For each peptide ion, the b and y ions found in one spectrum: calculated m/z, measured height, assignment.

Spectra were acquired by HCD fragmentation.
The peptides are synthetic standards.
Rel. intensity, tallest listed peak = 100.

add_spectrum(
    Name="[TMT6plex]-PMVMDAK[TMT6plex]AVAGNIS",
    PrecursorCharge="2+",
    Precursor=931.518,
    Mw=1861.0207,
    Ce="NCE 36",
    peaks={458.263: (28, "b2"), 557.332: (23, "b3"), 616.351: (31, "b7++"), 651.869: (53, "b8++"), 688.372: (12, "b4"), 701.404: (60, "b9++"), 736.922: (34, "b10++"), 765.433: (22, "b11++"), 803.399: (48, "b5"), 822.454: (100, "b12++"), 874.436: (7, "b6"), 878.996: (32, "b13++"), 988.599: (7, "y8"), 1059.636: (19, "y9"), 1174.663: (6, "y10"), 1231.694: (3, "b7"), 1302.731: (5, "b8"), 1305.703: (8, "y11")}
)

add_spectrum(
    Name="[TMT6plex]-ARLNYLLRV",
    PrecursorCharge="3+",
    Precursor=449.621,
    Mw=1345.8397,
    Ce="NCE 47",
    peaks={118.086: (8, "y1"), 229.158: (65, "b2++"), 274.187: (24, "y2"), 301.207: (95, "b1"), 342.721: (100, "b4++"), 387.271: (62, "y3"), 424.253: (54, "b5++"), 457.308: (11, "b2"), 480.795: (32, "b6++"), 500.355: (38, "y4"), 570.393: (8, "b3"), 684.435: (14, "b4"), 777.462: (27, "y6"), 847.499: (16, "b5"), 890.546: (14, "y7")}
)

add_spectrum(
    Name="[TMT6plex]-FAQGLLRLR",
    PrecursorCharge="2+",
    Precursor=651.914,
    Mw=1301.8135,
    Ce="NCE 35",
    peaks={175.119: (100, "y1"), 288.203: (25, "y2"), 377.239: (40, "b1"), 444.304: (8, "y3"), 448.276: (31, "b2"), 508.316: (42, "b7++"), 564.858: (20, "b8++"), 576.334: (20, "b3"), 633.356: (20, "b4"), 727.494: (17, "y6"), 746.440: (36, "b5"), 855.552: (14, "y7"), 859.524: (17, "b6"), 1015.625: (17, "b7")}
)

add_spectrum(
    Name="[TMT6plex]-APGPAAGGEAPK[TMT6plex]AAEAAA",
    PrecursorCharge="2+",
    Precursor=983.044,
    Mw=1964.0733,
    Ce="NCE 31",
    peaks={301.207: (72, "b1"), 398.260: (3, "b2"), 455.282: (8, "b3"), 623.371: (7, "b5"), 694.409: (8, "b6"), 731.925: (11, "b12++"), 751.430: (2, "b7"), 755.907: (7, "y15++"), 767.443: (12, "b13++"), 784.418: (2, "y16++"), 808.451: (1, "b8"), 832.944: (100, "y17++"), 860.504: (1, "y7"), 867.483: (27, "b15++"), 903.002: (42, "b16++"), 937.494: (10, "b9"), 938.520: (41, "b17++"), 957.557: (30, "y8"), 1008.531: (12, "b10"), 1028.594: (12, "y9"), 1157.636: (2, "y10"), 1214.658: (4, "y11"), 1271.679: (13, "y12"), 1342.716: (7, "y13"), 1510.806: (4, "y15"), 1567.828: (2, "y16"), 1664.880: (19, "y17")}
)

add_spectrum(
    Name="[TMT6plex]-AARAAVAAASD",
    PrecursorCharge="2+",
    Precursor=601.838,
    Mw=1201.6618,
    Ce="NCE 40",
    peaks={134.045: (13, "y1"), 221.077: (57, "y2"), 292.114: (6, "y3"), 301.207: (5, "b1"), 335.714: (15, "b5++"), 372.244: (4, "b2"), 385.248: (22, "b6++"), 420.766: (66, "b7++"), 456.285: (100, "b8++"), 491.803: (53, "b9++"), 528.346: (4, "b3"), 535.319: (21, "b10++"), 599.383: (1, "b4"), 670.420: (5, "b5"), 769.488: (7, "b6"), 840.525: (14, "b7"), 902.469: (4, "y10"), 911.562: (16, "b8"), 982.600: (5, "b9")}
)

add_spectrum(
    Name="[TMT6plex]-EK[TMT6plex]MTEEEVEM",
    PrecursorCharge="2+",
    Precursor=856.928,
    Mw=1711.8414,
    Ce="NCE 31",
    peaks={150.058: (2, "y1"), 279.101: (2, "y2"), 359.213: (2, "b1"), 539.304: (10, "b5++"), 603.826: (19, "b6++"), 668.347: (100, "b7++"), 716.471: (1, "b2"), 717.881: (51, "b8++"), 782.402: (49, "b9++"), 1077.601: (1, "b5"), 1206.644: (2, "b6"), 1335.687: (3, "b7"), 1434.755: (1, "b8")}
)